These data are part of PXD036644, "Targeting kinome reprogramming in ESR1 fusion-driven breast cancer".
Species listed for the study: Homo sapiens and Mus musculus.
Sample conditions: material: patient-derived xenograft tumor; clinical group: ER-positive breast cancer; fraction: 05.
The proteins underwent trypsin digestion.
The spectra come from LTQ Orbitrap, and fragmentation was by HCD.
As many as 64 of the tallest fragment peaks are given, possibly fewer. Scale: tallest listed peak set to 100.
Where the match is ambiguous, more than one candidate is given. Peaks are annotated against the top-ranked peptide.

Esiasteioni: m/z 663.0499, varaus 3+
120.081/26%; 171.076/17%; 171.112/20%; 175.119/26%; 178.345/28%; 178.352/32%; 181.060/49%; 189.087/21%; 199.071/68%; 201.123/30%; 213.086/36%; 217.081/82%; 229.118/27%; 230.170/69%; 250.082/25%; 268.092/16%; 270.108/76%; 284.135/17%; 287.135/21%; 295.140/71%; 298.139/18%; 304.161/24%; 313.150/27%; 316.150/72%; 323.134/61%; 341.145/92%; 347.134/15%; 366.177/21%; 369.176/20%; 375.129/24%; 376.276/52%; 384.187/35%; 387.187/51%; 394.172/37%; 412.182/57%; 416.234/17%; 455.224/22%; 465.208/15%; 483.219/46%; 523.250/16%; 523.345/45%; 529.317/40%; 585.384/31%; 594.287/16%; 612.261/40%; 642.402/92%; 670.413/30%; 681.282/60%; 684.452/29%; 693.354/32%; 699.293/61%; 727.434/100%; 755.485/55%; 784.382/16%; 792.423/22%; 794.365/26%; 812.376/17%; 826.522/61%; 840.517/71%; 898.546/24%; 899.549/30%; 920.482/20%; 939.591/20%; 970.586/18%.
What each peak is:
ion	m/z
y1	175.119
y2	304.161
y5	693.354
y6	792.423
y7	920.482
b2	416.234
b3	529.317
b4	642.402
b5	755.485
b6	826.522
y2-17	287.135
Imm-F	120.081
intact tag	230.170
Assignment: [TMT6plex]-GELLLALQQVFLEER
Estimated confidence: very high, 99%
Cleavages seen: 10 of 14
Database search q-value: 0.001
Protein: A-kinase anchor protein 9 (AKAP9, Q99996)
Position in protein: 3024-3038
Organism: Homo sapiens